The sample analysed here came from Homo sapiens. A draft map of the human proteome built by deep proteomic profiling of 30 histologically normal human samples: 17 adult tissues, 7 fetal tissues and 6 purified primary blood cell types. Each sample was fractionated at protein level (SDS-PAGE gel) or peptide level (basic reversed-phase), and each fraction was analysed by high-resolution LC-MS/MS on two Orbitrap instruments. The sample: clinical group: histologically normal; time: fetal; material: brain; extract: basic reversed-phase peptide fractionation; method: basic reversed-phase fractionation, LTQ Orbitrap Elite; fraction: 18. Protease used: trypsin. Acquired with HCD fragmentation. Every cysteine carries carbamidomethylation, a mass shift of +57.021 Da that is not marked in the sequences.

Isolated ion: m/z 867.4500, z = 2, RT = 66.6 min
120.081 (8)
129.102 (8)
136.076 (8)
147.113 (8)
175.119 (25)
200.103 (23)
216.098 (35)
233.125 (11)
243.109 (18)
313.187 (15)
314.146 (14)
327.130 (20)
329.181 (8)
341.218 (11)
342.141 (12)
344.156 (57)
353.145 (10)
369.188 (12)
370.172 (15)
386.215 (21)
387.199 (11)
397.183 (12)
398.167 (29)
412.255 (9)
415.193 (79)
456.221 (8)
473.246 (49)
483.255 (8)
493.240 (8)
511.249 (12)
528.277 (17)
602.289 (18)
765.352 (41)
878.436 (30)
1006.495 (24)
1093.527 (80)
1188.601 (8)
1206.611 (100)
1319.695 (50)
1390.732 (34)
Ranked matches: {"TNQAILSQLYQ(+0.98)SPNR": "98%"}
PTMs: deamidation on Q11
Calculated monoisotopic mass: 1732.8744 Da
Mass error: +6.4 ppm
Explained intensity: 89%
Cleavages seen: 12 of 14
Protein: ELAV-like protein 2 (ELAVL2, Q12926)
Protein's organism: Homo sapiens
Precursor neutral mass: 1732.885 Da
Residues the ladder does not order: T1-N2, P13-N14
Fragment ions: 136.076: imm(Y), 175.119: y1, 200.103: int. QA, 216.098: b2, 243.109: int. NQ, 313.187: int. QAI, 314.146: int. NQA, 327.130: b3-NH3, 329.181: int. LSQ, 344.156: b3, 369.188: y3-NH3, 386.215: y3, 387.199: a4, 397.183: b4-H2O, 398.167: b4-NH3, 415.193: b4, 456.221: y4-NH3, 473.246: y4, 511.249: b5-NH3, 528.277: b5, 602.289: y5, 765.352: y6, 878.436: y7, 1006.495: y8, 1093.527: y9, 1188.601: y10-H2O, 1206.611: y10, 1319.695: y11, 1390.732: y12